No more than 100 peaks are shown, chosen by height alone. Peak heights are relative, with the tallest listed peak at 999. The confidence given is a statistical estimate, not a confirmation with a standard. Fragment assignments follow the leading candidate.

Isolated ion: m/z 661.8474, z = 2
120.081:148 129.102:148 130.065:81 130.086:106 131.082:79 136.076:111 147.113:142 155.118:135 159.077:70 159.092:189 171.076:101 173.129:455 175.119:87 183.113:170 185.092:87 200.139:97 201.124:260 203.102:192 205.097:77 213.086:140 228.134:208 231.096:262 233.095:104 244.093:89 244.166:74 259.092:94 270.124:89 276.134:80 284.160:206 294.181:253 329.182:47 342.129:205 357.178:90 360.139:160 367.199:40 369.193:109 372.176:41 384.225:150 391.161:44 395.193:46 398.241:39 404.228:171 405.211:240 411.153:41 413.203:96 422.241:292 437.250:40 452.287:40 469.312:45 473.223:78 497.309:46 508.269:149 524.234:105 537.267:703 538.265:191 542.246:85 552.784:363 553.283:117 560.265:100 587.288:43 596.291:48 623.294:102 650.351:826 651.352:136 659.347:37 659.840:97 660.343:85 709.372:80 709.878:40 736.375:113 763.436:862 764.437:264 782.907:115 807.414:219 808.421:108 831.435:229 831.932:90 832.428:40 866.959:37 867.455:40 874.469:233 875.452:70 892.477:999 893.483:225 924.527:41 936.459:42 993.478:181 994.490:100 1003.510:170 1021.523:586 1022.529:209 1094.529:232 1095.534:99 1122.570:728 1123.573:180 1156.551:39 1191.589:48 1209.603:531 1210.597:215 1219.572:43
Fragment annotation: 147.11 y1+, 294.18 y2+, 422.24 y3+, 537.27 y4+, 650.35 y5+, 763.44 y6+, 892.48 y7+, 1021.52 y8+, 1122.57 y9+, 1209.60 y10+, 201.12 b2+, 129.10 y1-H2O+, 130.09 y1-NH3+, 404.23 y3-H2O+, 405.21 y3-NH3+, 874.47 y7-H2O+, 875.45 y7-NH3+, 1003.51 y8-H2O+, 552.78 y9-H2O++, 1191.59 y10-H2O+, 183.11 b2-H2O+, 284.16 b3-H2O+, 413.20 b4-H2O+, 542.25 b5-H2O+, 173.13 a2+, 203.10 internal TE-CO, 213.09 internal TE-H2O, 231.10 internal TE, 244.09 internal DQ, 259.09 internal EE, 276.13 internal QF, 342.13 internal TEE-H2O, 357.18 internal LDQ, 360.14 internal TEE, 372.18 internal EEL, 391.16 internal DQF, 473.22 internal TEEL, 120.08 F immonium, 538.27 y4+ M+1, 553.28 y9-H2O++ M+1, 651.35 y5+ M+1, 764.44 y6+ M+1, 893.48 y7+ M+1, 1022.53 y8+ M+1, 1123.57 y9+ M+1, 1210.60 y10+ M+1
Best hit: LSTEELLDQFK 0.99
PTMs: none | Matched intensity: 71% | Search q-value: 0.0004 | Neutral mass: 1321.680 Da

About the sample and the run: Proteolysis was carried out with trypsin. Measured on Q Exactive (HCD).